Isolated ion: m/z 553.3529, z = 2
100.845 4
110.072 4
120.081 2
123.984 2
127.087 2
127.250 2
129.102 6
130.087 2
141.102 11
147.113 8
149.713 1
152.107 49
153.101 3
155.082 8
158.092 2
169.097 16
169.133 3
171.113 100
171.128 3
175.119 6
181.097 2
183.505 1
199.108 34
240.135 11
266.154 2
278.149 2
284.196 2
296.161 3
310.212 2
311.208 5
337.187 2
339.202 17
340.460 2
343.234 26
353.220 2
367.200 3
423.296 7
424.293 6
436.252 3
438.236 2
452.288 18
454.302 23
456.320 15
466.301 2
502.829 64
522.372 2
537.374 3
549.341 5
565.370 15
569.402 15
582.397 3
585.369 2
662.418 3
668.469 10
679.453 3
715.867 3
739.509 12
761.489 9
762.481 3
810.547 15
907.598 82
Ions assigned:
- y1-18, 129.102
- y1-17, 130.087
- internal PA-28, 141.102
- y1, 147.113
- internal PA, 169.097
- a2, 171.113
- b2-18, 181.097
- b2, 199.108
- internal PAA, 240.135
- b3-18, 278.149
- internal AVL, 284.196
- b3, 296.161
- internal LK(+68.03), 310.212
- internal PPAA, 337.187
- a4, 339.202
- y2, 343.234
- b4, 367.200
- internal LLK(+68.03), 423.296
- internal PPAAV, 436.252
- b5, 438.236
- internal PAAVL, 452.288
- y8^2+, 454.302
- y3, 456.320
- y9^2+, 502.829
- internal PPAAVL, 549.341
- internal PAAVLL, 565.370
- y4, 569.402
- y5, 668.469
- y6, 739.509
- y7, 810.547
- y8, 907.598
Peptide: TPPAAVLLK(+68.03)K (confidence 99%)
Formula: C53H92N12O13; Calculated monoisotopic mass: 1104.6907 Da; Precursor mass error: +0.5 ppm; Matched intensity: 79%; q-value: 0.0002; From protein: Large ribosomal subunit protein uL11 (rplK, P0A7J9); Protein positions: 73-82; Organism: Escherichia coli; Order not shown by the fragments: none

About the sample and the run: The sample analysed here came from Escherichia coli. Recorded for this sample: material: whole-cell protein; genotype: wild type; extract: crotonyl-lysine peptide enrichment. Enzyme used for proteolysis: trypsin. Fragmentation: HCD; instrument: Q Exactive.